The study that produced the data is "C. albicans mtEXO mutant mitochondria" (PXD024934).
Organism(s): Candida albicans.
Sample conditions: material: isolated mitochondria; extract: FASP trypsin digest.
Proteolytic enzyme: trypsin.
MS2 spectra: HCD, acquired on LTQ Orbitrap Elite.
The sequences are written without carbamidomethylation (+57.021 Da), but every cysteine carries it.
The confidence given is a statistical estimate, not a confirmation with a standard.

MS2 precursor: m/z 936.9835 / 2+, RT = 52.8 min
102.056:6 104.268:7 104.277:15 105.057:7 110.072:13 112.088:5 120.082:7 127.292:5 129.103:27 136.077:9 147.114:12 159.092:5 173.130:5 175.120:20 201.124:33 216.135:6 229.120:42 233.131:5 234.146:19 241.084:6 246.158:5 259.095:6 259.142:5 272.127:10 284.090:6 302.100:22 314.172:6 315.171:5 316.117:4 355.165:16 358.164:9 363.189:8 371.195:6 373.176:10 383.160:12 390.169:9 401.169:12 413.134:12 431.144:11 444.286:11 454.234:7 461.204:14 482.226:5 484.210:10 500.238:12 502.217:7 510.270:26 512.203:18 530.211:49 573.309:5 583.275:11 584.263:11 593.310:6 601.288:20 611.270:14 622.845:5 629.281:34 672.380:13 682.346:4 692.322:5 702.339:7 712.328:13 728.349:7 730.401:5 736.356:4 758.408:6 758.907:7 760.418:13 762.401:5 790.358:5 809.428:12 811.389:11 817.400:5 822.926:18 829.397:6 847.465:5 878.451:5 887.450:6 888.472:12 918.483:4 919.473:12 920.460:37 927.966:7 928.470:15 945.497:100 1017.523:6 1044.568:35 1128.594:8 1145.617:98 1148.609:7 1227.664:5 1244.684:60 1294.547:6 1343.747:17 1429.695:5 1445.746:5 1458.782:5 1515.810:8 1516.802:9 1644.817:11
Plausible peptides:
1. VEEGDVVTVGQCRPISK (firm, 99%)
Chemical formula: C78H133N23O28S | Calculated mass: 1871.9411 Da | Mass error: +6.0 ppm | Explained intensity: 67% | Backbone bonds with an ion: 14 of 16 | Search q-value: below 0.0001 | From protein: Small ribosomal subunit protein uS17 (orf19.4149.1, A0A1D8PN83) | Location: 117-133 | Taxon: Candida albicans | Neutral mass: 1871.952 Da | Residues whose order the peaks leave open: C12-R13, P14-I15
Assignments: imm E at 102.056 | imm R-17 at 112.088 | y1-18 at 129.103 | y1 at 147.114 | a2 at 201.124 | y2-18 at 216.135 | b2 at 229.120 | y2 at 234.146 | internal EE-18 at 241.084 | internal EE at 259.095 | internal GDV at 272.127 | internal EGD-18 at 284.090 | internal EGD at 302.100 | internal DVV at 314.172 | internal EEG at 316.117 | b3 at 358.164 | internal GDVV at 371.195 | internal EGDV at 401.169 | internal EEGD at 431.144 | y4 at 444.286 | a5 at 502.217 | b5-18 at 512.203 | b5 at 530.211 | y10^2 at 573.309 | a6 at 601.288 | b6-18 at 611.270 | y11^2 at 622.845 | b6 at 629.281 | y12^2 at 672.380 | b7 at 728.349 | y14^2 at 758.408 | y14^2 iso1 at 758.907 | y6 at 760.418 | b8-18 at 811.389 | y15^2 at 822.926 | b8 at 829.397 | y16-18^2 at 878.451 | y16^2 at 887.450 | y7 at 888.472 | prec-18^2 at 927.966 | b9 at 928.470 | y8 at 945.497 | y9 at 1044.568 | y10-17 at 1128.594 | y10 at 1145.617 | y11-17 at 1227.664 | y11 at 1244.684 | y12 at 1343.747 | b13 at 1429.695 | y13 at 1458.782 | y14 at 1515.810 | y14 iso1 at 1516.802